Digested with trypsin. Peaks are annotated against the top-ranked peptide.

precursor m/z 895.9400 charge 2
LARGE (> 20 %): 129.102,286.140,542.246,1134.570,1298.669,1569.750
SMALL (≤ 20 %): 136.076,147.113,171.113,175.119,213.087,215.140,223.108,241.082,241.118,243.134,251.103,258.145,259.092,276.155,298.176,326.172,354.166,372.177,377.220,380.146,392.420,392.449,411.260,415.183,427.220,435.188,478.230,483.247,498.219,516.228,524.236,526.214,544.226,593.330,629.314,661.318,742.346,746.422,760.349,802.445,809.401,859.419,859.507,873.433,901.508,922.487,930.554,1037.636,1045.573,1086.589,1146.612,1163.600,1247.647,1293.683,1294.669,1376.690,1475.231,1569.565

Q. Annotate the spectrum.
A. {"y2 +KE": 276.155, "y5 +FAV": 593.330, "y7 +TD": 809.401, "y8 +L": 922.487, "y10 +PD": 1134.570, "y11 +L": 1247.647, "y12 +E": 1376.690, "b3 +DGI": 286.140, "b4 +E": 415.183, "b5 +E": 544.226, "b5-H2O": 526.214, "a3": 258.145, "a5": 516.228, "int LPD": 326.172, "int IEE-H2O": 354.166, "int IEE": 372.177, "int PDLT": 427.220, "int TDFA": 435.188, "int PDLTD": 542.246}

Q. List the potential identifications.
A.
#1 DGIEELPDLTDFAVKE: firm, 99%

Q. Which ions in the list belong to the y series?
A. y2, y5, y7, y8, y10, y11 and y12.

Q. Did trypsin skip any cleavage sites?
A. After K15; 1 in total.

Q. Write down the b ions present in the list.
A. b3, b4 and b5.

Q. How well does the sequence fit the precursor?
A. The calculated m/z equals 895.9384; accordingly, the error equals +1.8 ppm.